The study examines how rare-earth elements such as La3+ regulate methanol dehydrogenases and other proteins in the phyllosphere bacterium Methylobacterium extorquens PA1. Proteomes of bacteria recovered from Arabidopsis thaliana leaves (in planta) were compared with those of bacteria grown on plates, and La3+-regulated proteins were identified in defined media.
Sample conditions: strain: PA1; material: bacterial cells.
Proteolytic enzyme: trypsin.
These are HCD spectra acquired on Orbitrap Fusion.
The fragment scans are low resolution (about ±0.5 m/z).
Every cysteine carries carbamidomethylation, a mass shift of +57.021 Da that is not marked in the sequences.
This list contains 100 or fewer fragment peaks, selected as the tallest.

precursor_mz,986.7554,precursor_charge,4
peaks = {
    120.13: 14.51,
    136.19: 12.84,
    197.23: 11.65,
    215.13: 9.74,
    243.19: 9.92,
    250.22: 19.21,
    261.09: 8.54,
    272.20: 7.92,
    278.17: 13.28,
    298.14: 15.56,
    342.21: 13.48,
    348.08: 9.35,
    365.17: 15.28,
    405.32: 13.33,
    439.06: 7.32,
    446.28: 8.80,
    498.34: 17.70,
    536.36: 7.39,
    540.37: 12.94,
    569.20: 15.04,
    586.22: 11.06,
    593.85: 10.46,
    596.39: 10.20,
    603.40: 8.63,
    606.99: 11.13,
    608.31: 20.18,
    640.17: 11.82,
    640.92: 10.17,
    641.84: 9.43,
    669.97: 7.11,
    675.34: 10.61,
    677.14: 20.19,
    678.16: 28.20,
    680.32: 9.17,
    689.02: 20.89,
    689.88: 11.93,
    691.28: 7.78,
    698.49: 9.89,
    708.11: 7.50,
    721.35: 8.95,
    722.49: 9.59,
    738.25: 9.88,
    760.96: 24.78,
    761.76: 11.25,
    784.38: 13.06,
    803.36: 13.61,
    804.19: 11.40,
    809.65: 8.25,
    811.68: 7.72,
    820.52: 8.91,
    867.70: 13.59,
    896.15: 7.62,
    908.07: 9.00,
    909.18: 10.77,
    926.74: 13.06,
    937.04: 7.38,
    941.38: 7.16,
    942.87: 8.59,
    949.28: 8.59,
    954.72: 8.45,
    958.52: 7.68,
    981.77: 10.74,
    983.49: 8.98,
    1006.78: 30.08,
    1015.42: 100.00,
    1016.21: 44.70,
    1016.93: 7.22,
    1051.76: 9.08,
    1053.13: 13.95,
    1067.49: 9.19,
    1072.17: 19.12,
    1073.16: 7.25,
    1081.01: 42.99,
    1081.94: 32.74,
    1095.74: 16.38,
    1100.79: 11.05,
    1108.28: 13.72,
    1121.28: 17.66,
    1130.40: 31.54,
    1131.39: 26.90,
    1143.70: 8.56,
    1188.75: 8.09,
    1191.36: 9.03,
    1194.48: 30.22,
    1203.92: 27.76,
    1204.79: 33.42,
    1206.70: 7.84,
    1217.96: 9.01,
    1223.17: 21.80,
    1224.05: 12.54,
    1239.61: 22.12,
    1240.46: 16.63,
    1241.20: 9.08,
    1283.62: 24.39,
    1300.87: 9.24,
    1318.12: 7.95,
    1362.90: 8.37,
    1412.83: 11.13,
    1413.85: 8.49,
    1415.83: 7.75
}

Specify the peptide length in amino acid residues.
Peptide length = 38 residues.

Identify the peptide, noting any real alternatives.
1. ELPEAAEAFYTSASAFVMPVVEIDGKPLGDGRPGPVAR - 99%

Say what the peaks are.
imm F at 120.13 | imm Y at 136.19 | a2 at 215.13 | b2 at 243.19 | y5 2+ at 250.22 | y8 2+ at 405.32 | b5 at 540.37 | y6 at 596.39 | y14 2+ at 689.02 | y8 at 809.65 | y17 2+ at 867.70 | b9-NH3 at 941.38 | b9 at 958.52 | b19 2+ at 1006.78 | y20 2+ at 1015.42 | y21 2+ at 1081.01 | y22 2+ at 1130.40 | y23 2+ at 1203.92 | y24 2+ at 1239.61 | y26 2+ at 1318.12

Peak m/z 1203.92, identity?
The ion at m/z 1203.92 is y23 2+, corresponding to the last 23 residues (FVMPVVEIDGKPLGDGRPGPVAR), charge 2+.